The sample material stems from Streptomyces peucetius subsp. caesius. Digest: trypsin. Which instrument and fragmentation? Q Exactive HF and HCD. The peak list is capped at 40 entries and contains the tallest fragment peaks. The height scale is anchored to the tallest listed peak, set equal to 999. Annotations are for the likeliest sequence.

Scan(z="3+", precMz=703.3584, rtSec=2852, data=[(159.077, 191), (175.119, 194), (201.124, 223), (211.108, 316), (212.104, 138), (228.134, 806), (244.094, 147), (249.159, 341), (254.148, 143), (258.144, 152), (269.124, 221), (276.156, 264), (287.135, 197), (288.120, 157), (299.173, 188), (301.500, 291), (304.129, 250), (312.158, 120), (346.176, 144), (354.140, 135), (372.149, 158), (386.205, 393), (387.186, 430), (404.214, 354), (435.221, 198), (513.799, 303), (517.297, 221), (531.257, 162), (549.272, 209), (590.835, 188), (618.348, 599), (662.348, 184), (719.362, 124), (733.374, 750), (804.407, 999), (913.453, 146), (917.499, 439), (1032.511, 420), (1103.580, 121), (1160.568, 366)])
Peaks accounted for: y2 +EK at 276.156, y3 +Q at 404.214, y4 +L at 517.297, y5 +T at 618.348, y6 +D at 733.374, y7 +A at 804.407, y8 +L at 917.499, y9 +D at 1032.511, y10 +A at 1103.580, y11 +G at 1160.568, b2 +VQ at 228.134, b3 +A at 299.173, b4 +S at 386.205, b5 +Y at 549.272, b6 +I at 662.348, b7 +G at 719.362, y2-H2O at 258.144, y3-NH3 at 387.186, b2-NH3 at 211.108, b5-H2O at 531.257, internal AS at 159.077, internal GAD at 244.094, internal QAS-H2O at 269.124, internal QAS at 287.135, internal ADT at 288.120, internal QGAD at 372.149, internal ASYI at 435.221
First choice: VQASYIGTQGADLADTLQEK (prob. 99%)
Modifications: none
Chemical formula: C90H146N24O34
Bond coverage: 16 of 19